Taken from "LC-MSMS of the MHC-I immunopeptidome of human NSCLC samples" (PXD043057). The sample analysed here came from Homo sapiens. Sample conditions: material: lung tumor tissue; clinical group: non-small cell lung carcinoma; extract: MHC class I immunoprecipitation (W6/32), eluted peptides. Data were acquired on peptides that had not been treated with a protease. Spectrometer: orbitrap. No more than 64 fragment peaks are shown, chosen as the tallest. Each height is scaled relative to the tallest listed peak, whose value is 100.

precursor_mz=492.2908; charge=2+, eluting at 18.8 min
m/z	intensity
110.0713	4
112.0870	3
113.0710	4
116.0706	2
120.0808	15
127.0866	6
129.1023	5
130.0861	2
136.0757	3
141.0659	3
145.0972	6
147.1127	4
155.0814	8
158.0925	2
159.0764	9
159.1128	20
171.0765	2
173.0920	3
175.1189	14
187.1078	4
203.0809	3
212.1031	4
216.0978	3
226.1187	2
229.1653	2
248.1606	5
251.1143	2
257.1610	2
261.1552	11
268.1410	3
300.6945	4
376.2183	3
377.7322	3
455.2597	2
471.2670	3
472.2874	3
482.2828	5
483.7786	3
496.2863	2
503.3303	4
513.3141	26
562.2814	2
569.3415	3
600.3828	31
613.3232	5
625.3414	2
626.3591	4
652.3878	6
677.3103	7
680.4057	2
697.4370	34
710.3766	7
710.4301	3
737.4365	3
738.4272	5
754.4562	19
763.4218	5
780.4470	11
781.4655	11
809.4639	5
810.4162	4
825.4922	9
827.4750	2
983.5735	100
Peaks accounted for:
175.1189: y1
513.3141: y5
257.1610: y5^2+
187.1078: b2
471.2670: b4
625.3414: b6
738.4272: b7
809.4639: b8
158.0925: y1-NH3
496.2863: y5-NH3
652.3878: y6-NH3
780.4470: y7-NH3
159.1128: a2
710.4301: a7
781.4655: a8
483.7786: precursor-NH3^2+
983.5735: precursor
112.0870: immonium R-NH3
Interpretation: SVQRPGLAR
Conf.: 0.99
Modifications: none; Elemental formula: C41H74N16O12; Monoisotopic mass: 982.5672 Da; Mass error: -0.2 ppm; Backbone bonds with an ion: 5 of 8; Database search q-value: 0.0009; Organism: Homo sapiens; Neutral mass: 982.567 Da; Order not shown by the fragments: S1-V2, Q3-R4, P5-G6